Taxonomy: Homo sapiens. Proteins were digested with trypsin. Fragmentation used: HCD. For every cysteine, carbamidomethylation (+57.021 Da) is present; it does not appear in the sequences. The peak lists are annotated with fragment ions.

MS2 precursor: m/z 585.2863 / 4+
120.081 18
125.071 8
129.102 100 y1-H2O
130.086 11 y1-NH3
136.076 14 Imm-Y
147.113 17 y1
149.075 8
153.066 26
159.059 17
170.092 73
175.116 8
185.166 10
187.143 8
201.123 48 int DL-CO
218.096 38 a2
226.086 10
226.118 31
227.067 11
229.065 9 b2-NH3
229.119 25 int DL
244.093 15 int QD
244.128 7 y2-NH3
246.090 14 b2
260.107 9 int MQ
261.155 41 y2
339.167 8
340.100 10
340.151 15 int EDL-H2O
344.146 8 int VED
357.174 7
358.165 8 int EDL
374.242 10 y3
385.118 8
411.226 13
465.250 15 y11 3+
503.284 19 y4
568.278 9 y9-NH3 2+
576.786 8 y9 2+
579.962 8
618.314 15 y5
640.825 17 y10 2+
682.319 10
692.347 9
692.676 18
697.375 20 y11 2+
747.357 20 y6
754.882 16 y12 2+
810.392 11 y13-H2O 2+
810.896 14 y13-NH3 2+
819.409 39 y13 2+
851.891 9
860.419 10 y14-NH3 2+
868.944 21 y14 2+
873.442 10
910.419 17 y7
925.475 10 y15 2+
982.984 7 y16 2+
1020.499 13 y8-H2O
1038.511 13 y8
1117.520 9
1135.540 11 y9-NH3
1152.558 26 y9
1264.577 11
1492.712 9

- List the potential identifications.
  NMQDLVEDLKNKYEDEINK
Confidence: near certain

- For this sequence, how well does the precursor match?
  The m/z calculates to 585.2862, so the error is +0.1 ppm.